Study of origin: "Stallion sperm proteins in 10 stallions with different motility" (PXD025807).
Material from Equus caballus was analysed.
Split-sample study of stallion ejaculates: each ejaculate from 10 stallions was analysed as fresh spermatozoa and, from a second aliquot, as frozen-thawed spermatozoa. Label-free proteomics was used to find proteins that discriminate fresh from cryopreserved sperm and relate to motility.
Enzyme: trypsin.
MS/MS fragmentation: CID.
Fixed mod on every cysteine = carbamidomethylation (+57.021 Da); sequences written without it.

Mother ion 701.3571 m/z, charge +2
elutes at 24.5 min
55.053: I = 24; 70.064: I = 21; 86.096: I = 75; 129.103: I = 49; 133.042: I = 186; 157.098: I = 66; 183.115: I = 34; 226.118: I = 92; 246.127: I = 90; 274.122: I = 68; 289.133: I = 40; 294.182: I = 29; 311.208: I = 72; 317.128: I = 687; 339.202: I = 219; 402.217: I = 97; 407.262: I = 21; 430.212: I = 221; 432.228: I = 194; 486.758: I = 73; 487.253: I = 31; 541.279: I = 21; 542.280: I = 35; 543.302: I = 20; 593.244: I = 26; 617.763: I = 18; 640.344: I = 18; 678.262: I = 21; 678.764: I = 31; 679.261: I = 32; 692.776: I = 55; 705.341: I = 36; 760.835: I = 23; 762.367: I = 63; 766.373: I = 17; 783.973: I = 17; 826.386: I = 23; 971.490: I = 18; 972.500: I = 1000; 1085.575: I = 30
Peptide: GVCIPIGCLPGMK - 99%
PTMs: only the fixed ones
Molecular formula: C60H104N16O16S3
Calculated mass: 1400.6978 Da
Intensity explained: 79%
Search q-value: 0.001
Protein match: Beta defensin 2 (defb2, Q0W9Q1)
Taxon: Equus caballus
Labelled peaks:
432.228 y4
705.341 y6
762.367 y7
972.500 y9
486.758 y9²⁺
1085.575 y10
543.302 y10²⁺
157.098 b2
317.128 b3
430.212 b4
640.344 b6
129.103 a2
289.133 a3
402.217 a4
246.127 int(CI-CO)
274.122 int(CI)
541.279 int(PIGCL)
70.064 Imm-P
86.096 Imm-L/I
133.042 Imm-C(cam)